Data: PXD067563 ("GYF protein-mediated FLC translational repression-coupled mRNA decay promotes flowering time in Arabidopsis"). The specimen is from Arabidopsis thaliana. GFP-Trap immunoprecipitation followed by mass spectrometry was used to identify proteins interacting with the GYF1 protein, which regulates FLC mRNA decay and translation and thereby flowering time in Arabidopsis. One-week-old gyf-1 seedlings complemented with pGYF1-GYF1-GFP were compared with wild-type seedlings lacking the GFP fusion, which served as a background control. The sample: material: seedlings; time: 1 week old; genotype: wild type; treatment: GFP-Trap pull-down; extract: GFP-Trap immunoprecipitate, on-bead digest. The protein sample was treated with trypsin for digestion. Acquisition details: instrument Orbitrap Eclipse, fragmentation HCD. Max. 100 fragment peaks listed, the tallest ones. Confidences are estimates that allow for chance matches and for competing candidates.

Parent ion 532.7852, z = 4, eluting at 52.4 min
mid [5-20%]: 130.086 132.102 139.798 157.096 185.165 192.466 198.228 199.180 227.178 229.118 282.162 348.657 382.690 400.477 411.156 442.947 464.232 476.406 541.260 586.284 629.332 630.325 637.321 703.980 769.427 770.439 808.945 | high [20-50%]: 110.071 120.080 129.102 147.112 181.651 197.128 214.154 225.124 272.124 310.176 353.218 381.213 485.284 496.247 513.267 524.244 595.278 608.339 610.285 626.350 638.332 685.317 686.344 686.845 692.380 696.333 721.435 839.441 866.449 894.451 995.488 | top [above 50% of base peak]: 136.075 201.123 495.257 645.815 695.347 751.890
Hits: {"QLGVDILVTGHTHQFTAYK": 0.99}
Mods: none
Elemental formula: C97H150N26O28
Monoisotopic mass: 2127.1113 Da
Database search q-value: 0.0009
Source protein: Vacuolar protein sorting-associated protein 29 (VPS29, Q9STT2)
Protein's organism: Arabidopsis thaliana
Neutral mass: 2127.112 Da
Identified fragments:
147.112 y1
310.176 y2
381.213 y3
629.332 y5
894.451 y7
995.488 y8
645.815 y11 2+
695.347 y12 2+
751.890 y13 2+
513.267 b5
626.350 b6
129.102 y1-H2O
130.086 y1-NH3
586.284 y10-H2O 2+
686.344 y12-H2O 2+
686.845 y12-NH3 2+
225.124 b2-NH3
495.257 b5-H2O
496.247 b5-NH3
608.339 b6-H2O
721.435 b7-H2O
214.154 a2
157.096 internal-GV
201.123 internal-VT
229.118 internal-DI
272.124 internal-GVD
110.071 Imm-H
120.080 Imm-F
136.075 Imm-Y